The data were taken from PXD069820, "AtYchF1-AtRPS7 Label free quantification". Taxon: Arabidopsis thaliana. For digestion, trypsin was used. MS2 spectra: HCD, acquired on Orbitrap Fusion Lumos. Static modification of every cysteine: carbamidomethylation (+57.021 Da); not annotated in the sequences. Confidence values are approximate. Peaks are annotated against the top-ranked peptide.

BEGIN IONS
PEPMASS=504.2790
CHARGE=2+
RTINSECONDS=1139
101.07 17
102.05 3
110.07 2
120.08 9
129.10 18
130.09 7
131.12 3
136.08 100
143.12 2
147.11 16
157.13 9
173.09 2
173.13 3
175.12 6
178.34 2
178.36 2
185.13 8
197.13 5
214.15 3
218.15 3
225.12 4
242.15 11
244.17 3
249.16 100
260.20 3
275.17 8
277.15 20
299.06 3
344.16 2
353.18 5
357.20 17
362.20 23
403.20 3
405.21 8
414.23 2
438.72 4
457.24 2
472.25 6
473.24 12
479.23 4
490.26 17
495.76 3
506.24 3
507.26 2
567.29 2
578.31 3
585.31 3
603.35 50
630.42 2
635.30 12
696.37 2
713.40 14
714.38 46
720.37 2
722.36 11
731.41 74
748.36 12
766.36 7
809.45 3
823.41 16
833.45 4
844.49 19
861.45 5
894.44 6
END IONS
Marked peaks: 249.16 is a2 | 136.08 is imm(Y) | 731.41 is y7 | 603.35 is y6 | 714.38 is y7-NH3 | 362.20 is y4 | 277.15 is b2 | 844.49 is y8 | 129.10 is y1-H2O | 101.07 is imm(Q) | 357.20 is y7-H2O++ | 490.26 is y5 | 147.11 is y1 | 713.40 is y7-H2O | 473.24 is y5-NH3 | 242.15 is internal LQ | 405.21 is b3 | 275.17 is y3 | 130.09 is y1-NH3 | 472.25 is y5-H2O | 861.45 is b8 | 218.15 is y2 | 214.15 is internal LQ-CO | 495.76 is prec-NH3++ | 173.09 is y4-NH3++ | 457.24 is internal QLQS | 414.23 is y8-NH3++ | 344.16 is internal QSGA
Peptide: YLQLQSGAK
How sure: confident
Molecular formula: C45H74N12O14
Precursor mass error: -1.3 ppm
Backbone bonds with an ion: 8 of 8
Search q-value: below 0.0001
Neutral mass: 1006.543 Da
Stretches of unproven order: none
Probable second peptide in the scan: LATSGANFAR (2+, m/z 504.27): 175.12 is y1 | 185.13 is b2 | 507.26 is y4 | 578.31 is y5 | 722.36 is y7 | 823.41 is y8 | 894.44 is y9